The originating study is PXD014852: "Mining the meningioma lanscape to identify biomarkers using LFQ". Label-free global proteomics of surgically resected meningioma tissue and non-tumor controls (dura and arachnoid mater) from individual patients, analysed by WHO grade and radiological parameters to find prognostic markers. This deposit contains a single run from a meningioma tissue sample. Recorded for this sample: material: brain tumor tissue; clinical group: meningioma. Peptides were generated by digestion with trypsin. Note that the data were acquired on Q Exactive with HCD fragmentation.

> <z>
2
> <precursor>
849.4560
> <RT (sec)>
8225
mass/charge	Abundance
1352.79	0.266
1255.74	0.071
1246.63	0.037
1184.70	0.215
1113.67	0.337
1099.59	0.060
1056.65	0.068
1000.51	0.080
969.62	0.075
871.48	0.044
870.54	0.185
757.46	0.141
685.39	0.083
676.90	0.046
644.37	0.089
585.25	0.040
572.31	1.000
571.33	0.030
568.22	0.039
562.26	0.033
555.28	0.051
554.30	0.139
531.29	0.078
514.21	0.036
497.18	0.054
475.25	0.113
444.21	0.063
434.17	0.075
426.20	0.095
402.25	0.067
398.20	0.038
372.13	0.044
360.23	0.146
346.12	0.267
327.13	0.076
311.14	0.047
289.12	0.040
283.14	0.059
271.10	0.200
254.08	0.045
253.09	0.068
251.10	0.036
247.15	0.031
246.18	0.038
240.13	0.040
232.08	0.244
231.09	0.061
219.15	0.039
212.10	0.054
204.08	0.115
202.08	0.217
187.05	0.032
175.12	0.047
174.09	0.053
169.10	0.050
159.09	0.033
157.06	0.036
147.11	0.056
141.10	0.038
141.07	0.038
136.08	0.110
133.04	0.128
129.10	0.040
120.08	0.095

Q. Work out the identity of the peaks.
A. 1113.67 = y10 | 346.12 = b3 | 1352.79 = y13 | 232.08 = b2 | 1184.70 = y11 | 870.54 = y7 | 757.46 = y6 | 133.04 = a1 | 204.08 = a2 | 644.37 = y5 | 531.29 = y4 | 969.62 = y8 | 1255.74 = y12 | 1056.65 = y9 | 402.25 = y3 | 283.14 = internal ANP | 212.10 = internal NP | 497.18 = b5-NH3 | 169.10 = internal PA | 175.12 = y1 | 676.90 = y13^2 | 585.25 = b6 | 240.13 = internal PAA | 568.22 = b6-NH3 | 141.10 = internal PA-CO | 514.21 = b5

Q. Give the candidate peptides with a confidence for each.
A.
1. C[Carbamidomethyl]ANPAAGSVILLENLR: 99%